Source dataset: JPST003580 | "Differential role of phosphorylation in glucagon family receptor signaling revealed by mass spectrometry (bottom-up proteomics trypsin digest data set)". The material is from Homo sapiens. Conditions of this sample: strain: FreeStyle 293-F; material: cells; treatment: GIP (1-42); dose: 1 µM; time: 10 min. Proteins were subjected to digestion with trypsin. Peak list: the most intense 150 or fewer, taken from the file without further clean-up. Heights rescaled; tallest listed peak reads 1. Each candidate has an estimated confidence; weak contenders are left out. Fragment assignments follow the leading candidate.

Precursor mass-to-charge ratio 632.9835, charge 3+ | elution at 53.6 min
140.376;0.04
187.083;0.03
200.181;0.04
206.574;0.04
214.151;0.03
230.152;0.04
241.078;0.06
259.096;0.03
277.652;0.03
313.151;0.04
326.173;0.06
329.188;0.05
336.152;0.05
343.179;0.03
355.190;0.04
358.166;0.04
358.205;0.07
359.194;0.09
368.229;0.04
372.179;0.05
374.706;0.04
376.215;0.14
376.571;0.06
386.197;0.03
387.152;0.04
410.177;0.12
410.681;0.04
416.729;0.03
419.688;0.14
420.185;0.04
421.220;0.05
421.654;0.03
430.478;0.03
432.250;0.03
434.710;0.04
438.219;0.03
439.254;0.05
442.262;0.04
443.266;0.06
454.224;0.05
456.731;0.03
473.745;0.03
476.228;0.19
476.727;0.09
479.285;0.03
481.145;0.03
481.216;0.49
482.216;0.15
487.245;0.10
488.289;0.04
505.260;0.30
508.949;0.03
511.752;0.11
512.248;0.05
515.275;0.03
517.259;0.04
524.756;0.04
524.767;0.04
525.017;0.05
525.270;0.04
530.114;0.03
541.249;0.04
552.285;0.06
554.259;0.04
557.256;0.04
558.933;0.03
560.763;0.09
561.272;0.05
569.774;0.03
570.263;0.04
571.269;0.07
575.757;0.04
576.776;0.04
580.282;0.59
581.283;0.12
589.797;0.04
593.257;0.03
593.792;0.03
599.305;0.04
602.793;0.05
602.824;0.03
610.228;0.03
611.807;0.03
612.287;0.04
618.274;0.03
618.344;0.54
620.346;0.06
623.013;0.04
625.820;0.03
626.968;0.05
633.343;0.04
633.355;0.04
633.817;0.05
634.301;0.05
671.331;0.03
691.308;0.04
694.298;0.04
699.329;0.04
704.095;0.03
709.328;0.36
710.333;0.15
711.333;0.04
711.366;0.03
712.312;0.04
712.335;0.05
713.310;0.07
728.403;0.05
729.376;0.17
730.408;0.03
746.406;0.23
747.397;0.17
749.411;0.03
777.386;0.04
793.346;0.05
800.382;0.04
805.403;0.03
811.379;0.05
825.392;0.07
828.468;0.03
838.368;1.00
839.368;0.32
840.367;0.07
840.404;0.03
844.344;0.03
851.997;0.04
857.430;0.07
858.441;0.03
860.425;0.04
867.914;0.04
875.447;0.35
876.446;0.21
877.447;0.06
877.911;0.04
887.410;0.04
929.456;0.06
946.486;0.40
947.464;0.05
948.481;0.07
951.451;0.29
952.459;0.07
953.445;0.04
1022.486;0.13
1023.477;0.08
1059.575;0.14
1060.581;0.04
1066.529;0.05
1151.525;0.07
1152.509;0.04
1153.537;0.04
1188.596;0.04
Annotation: 376.215 is y3 +QTK | 505.260 is y4 +E | 618.344 is y5 +L | 746.406 is y6 +Q | 875.447 is y7 +E | 438.219 is y7++ | 946.486 is y8 +A | 473.745 is y8++ | 1059.575 is y9 +L | 1188.596 is y10 +E | 410.177 is b3 +[+57.0215]-HSQ | 481.216 is b4 +A | 580.282 is b5 +V | 709.328 is b6 +E | 838.368 is b7 +E | 419.688 is b7++ | 951.451 is b8 +L | 476.228 is b8++ | 1022.486 is b9 +A | 511.752 is b9++ | 1151.525 is b10 +E | 825.392 is b14++ | 230.152 is y2-H2O | 358.205 is y3-H2O | 359.194 is y3-NH3 | 487.245 is y4-H2O | 728.403 is y6-H2O | 729.376 is y6-NH3 | 857.430 is y7-H2O | 929.456 is y8-NH3 | 691.308 is b6-H2O | 552.285 is a5 | 626.968 is prec-H2O+++ | 476.727 is b8++ isotope | 482.216 is b4 isotope | 581.283 is b5 isotope | 710.333 is b6 isotope | 711.333 is b6 2nd isotope | 839.368 is b7 isotope | 840.367 is b7 2nd isotope | 876.446 is y7 isotope | 877.447 is y7 2nd isotope | 952.459 is b8 isotope | 1060.581 is y9 isotope
What it could be: {"[+57.0215]-HSQAVEELAEQLEQTK": 0.35, "H[+57.0215]SQAVEELAEQLEQTK": 0.25}
The site of the modification is ambiguous.